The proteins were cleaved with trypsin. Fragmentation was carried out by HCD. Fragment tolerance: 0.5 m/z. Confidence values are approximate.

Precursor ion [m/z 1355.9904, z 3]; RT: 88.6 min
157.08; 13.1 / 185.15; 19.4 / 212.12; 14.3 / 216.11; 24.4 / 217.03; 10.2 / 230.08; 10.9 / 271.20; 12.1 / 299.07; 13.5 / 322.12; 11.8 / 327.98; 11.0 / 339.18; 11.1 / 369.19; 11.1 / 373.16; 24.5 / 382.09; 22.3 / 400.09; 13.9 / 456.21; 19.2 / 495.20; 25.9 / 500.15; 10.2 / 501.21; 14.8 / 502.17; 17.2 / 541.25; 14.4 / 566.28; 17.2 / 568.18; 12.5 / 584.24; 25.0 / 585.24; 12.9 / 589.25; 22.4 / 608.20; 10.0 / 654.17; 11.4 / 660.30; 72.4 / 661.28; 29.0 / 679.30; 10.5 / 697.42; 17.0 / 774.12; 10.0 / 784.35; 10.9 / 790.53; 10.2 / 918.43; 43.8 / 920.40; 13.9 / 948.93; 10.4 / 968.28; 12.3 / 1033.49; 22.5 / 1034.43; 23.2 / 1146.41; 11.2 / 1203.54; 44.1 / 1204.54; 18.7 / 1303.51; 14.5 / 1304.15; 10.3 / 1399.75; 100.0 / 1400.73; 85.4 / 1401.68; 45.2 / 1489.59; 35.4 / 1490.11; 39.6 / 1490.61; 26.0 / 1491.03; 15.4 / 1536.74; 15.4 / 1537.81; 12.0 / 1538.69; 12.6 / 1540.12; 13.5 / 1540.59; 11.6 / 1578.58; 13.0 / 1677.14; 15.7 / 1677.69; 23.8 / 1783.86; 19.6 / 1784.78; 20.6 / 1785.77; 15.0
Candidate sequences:
1. ALSQTTISWTPFQESSEYIISC(+57.02)HPVGIDEEPLQFR (firm, 99%)
Formula: C182H273N45O59S; Calculated monoisotopic mass: 4064.9466 Da; Precursor error: +0.7 ppm; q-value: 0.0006; Termini: one end was not made by the enzyme; Order taken from the database: A1-L2, S3-Q4, T6-W9, P11-Q13, E14-S15, S16-I19, S21-C22, P24-V25, G26-I27, P31-Q33, F34-R35
Ions assigned: [(1399.75, "y12"), (1400.73, "y12 13C"), (660.30, "y5"), (1203.54, "y10"), (918.43, "y7"), (1489.59, "y25^2+"), (661.28, "y5 13C"), (584.24, "b6-H2O"), (1677.69, "b15"), (1033.49, "y8"), (1784.78, "y15 13C"), (1783.86, "y15"), (185.15, "b2"), (1204.54, "y10 13C"), (697.42, "b7-H2O"), (1536.74, "y13"), (501.21, "b5"), (1303.51, "y22^2+"), (400.09, "b4"), (1540.12, "y26^2+"), (157.08, "a2 or y1-H2O"), (1537.81, "y13 13C"), (322.12, "y2"), (784.35, "b8-H2O"), (948.93, "y16^2+")]